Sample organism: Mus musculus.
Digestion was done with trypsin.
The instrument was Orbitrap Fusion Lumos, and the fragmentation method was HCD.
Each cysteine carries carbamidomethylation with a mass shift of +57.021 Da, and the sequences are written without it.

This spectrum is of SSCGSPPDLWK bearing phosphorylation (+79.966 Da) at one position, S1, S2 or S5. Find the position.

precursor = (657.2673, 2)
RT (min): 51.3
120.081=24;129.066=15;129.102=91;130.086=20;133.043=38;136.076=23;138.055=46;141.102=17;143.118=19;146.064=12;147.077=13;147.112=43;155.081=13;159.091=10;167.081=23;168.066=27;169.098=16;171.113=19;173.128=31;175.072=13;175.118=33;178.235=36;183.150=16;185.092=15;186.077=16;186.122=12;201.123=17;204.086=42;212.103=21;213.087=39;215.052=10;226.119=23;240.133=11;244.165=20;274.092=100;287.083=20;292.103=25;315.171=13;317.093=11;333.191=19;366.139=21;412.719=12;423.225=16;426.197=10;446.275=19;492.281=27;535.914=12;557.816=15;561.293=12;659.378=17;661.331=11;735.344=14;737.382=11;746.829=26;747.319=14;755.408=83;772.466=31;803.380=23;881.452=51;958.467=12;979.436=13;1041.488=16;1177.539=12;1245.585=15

b(2) at 175.072 and y(8) at 979.436: consistent with S5, not with S2. Looking at b(2) at 175.072 and y(8) at 979.436, the match is with S5, not with S1. The modification is on S5: SSCGS(ph)PPDLWK.

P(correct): 99%
Fragment ions:
mz,ion
129.10,y(1)-H2O
130.09,y(1)-NH3
133.04,imm C(cam)
147.08,a(2)
147.11,y(1)
159.09,imm W
175.07,b(2)
317.09,b(3)-H2O
333.19,y(2)
412.72,y(7)-H3PO4++
423.23,int(PPDL)
446.28,y(3)
755.41,y(6)
881.45,y(8)-H3PO4
979.44,y(8)
1041.49,y(9)-H3PO4